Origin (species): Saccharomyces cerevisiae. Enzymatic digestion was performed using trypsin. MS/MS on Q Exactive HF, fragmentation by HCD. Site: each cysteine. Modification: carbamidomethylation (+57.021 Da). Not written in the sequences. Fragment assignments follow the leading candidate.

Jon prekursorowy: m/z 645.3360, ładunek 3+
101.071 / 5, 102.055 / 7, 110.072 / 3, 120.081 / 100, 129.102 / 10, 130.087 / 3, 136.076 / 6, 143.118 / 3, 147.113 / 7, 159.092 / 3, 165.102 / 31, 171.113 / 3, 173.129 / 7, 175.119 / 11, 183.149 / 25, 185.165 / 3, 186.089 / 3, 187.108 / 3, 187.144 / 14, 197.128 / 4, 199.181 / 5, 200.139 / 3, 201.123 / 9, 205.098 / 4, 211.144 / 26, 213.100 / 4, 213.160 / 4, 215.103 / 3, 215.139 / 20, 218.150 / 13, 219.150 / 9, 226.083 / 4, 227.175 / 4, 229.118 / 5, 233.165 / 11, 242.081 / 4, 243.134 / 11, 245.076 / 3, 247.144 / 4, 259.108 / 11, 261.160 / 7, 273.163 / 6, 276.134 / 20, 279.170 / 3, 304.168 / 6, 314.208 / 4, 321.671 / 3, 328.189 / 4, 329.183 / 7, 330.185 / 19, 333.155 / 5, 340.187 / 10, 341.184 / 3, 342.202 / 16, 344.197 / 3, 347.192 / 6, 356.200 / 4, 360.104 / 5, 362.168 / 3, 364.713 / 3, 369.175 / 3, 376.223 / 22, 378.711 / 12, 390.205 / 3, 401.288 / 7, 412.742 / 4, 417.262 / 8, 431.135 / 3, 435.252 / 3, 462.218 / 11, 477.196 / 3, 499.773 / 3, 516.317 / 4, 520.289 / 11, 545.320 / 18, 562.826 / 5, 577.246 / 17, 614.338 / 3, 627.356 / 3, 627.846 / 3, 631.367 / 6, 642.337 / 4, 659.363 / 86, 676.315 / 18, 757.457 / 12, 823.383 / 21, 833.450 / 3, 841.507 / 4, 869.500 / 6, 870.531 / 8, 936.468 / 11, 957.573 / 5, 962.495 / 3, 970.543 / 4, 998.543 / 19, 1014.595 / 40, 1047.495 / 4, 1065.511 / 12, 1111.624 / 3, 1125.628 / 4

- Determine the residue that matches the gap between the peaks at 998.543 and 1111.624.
  Delta = 113.081; match: leucine or isoleucine (L/I) (residue mass 113.084).

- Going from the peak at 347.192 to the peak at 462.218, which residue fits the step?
  The gap equals 115.026 and corresponds to aspartate (D), which has a residue mass of 115.027.

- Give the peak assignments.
  y1 +K 147.113 | y2 +A 218.150 | y3 +E 347.192 | y4 +D 462.218 | y5 +D 577.246 | y6 +V 676.315 | y7 +F 823.383 | y8 +I 936.468 | y9 +E 1065.511 | b3 +RFL 417.262 | b4 +Q 545.320 | b4++ 273.163 | b5 +N 659.363 | b5++ 330.185 | b6++ +P 378.711 | b7 +L 869.500 | b7++ 435.252 | b8 +E 998.543 | b8++ 499.773 | b9 +I 1111.624 | y1-H2O 129.102 | y1-NH3 130.087 | y2-H2O 200.139 | y2-NH3 201.123 | y3-H2O 329.183 | y9-H2O 1047.495 | b5-NH3 642.337 | b5-NH3++ 321.671 | a5 631.367 | a7 841.507 | a8 970.543 | internal-PL-CO 183.149 | internal-VD-CO 187.108 | internal-PL 211.144 | internal-VD 215.103 | internal-LE-CO 215.139 | internal-FV-CO 219.150 | internal-FL-CO 233.165 | internal-LE 243.134 | internal-DE 245.076 | internal-FV 247.144 | internal-FL 261.160 | internal-PLE 340.187 | internal-DDE 360.104 | internal-EIF 390.205 | internal-FVDD 477.196 | imm Q 101.071 | imm E 102.055 | imm F 120.081

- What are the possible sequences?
  RFLQNPLEIFVDDEAK, 99%

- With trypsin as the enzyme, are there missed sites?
  The sequence shows 1: after R1.

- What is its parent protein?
  ATP-dependent RNA helicase SUB2 (SUB2, Q07478), residues 260 to 275.